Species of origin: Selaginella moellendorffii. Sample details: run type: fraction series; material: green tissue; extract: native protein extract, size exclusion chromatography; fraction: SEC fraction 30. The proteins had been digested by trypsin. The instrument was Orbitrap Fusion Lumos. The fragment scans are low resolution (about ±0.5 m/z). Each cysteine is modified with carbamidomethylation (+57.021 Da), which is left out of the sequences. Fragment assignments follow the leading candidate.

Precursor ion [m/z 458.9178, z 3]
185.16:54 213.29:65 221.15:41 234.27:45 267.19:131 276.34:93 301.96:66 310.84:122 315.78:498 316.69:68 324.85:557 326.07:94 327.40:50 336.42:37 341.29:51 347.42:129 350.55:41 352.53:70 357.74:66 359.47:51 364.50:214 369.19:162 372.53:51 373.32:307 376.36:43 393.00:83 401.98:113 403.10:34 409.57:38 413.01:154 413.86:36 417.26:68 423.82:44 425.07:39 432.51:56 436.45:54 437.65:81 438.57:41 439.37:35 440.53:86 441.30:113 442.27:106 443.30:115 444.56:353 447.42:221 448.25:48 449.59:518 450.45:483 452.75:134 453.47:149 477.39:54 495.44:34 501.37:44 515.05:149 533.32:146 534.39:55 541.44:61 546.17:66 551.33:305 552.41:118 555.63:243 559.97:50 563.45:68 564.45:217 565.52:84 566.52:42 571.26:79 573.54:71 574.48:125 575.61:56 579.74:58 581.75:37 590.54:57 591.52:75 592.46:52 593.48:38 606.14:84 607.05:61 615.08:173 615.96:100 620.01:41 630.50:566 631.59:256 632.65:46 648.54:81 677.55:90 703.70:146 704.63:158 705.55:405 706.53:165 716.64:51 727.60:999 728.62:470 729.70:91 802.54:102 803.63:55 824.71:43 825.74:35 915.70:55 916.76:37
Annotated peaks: 234.27 y2, 347.42 y3, 573.54 y5, 630.50 y6, 727.60 y7, 824.71 y8, 413.01 y8^2+, 551.33 b6, 276.34 b6^2+, 648.54 b7, 324.85 b7^2+, 373.32 b8^2+, 802.54 b9, 401.98 b9^2+, 515.05 b11^2+, 615.08 b13^2+, 443.30 y4-17, 533.32 b6-18, 393.00 b9-18^2+, 449.59 b10-18^2+, 606.14 b13-18^2+, 369.19 a4, 315.78 y6^2+ or b7-18^2+, 364.50 y7^2+ or b8-18^2+, 534.39 b6-18 13C, 552.41 b6 13C, 631.59 y6 13C, 728.62 y7 13C, 803.63 b9 13C
Peptide call: SGDHGPPPGIILSK
How sure: confident, 99%
Modifications: none
Chemical formula: C61H99N17O19
Precursor error: +0.9 ppm
Share of listed intensity explained: 51%
Bonds covered: 7 of 13
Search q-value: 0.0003
Observed mass: 1373.732 Da